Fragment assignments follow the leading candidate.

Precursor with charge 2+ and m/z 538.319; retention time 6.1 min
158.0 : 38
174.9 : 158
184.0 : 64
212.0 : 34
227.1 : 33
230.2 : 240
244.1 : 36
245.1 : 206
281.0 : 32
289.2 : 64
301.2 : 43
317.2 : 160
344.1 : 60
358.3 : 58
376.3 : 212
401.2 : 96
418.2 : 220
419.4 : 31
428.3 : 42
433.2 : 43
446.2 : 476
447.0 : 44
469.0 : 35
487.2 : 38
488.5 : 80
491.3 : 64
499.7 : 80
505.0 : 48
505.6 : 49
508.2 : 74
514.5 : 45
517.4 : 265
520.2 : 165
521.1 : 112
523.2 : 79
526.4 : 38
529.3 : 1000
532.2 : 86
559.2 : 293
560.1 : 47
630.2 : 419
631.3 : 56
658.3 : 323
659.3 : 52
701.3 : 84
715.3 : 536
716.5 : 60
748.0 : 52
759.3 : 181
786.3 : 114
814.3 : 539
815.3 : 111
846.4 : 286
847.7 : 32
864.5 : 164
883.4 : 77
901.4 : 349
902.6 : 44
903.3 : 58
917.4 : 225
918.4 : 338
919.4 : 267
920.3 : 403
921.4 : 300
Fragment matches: 174.9 [y_1 +R], 630.2 [y_6], 759.3 [y_7 +E], 317.2 [b_1 +(tmt)-S], 446.2 [b_2 +E], 559.2 [b_3 +I], 658.3 [b_4 +V], 715.3 [b_5 +G], 814.3 [b_6 +V], 901.4 [b_7 +S], 158.0 [y_1-NH3], 244.1 [y_2-H2O], 245.1 [y_2-NH3], 344.1 [y_3-NH3], 401.2 [y_4-NH3], 428.3 [b_2-H2O], 883.4 [b_7-H2O], 289.2 [a_1], 418.2 [y_4 or a_2], 529.3 [precursor-H2O²⁺], 447.0 [b_2 M+1], 560.1 [b_3 M+1], 631.3 [y_6 M+1], 659.3 [b_4 M+1], 716.5 [b_5 M+1], 815.3 [b_6 M+1], 902.6 [b_7 M+1]
Rank 1: (tmt)-SEIVGVSR
Assignment confidence: 99%
Also possible: none
Theoretical neutral mass: 1074.6236 Da
Share of listed intensity explained: 57%
Cleavages seen: 7 of 7
Protein's organism: Homo sapiens

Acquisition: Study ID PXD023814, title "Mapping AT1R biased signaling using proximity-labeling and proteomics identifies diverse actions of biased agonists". Source organism: Homo sapiens. Doxycycline-induced AT1R-APEX cells, biotin-phenol/H2O2 labeling, TCA precipitation, streptavidin enrichment, LysC/trypsin on-bead digestion, SL-TMT labeling and pooling, Sep-Pak C18; Orbitrap Fusion / Fusion Lumos LC-MS/MS. Sample conditions: material: cells (streptavidin-enriched proximity-labeled proteins); genotype: doxycycline-inducible AT1R-APEX overexpression; extract: biotin-streptavidin enrichment; method: TMT multiplexed labeling, Orbitrap. Peptides were produced with trypsin as the protease. MS/MS fragmentation: CID. Fragment m/z values are accurate only to about 0.5.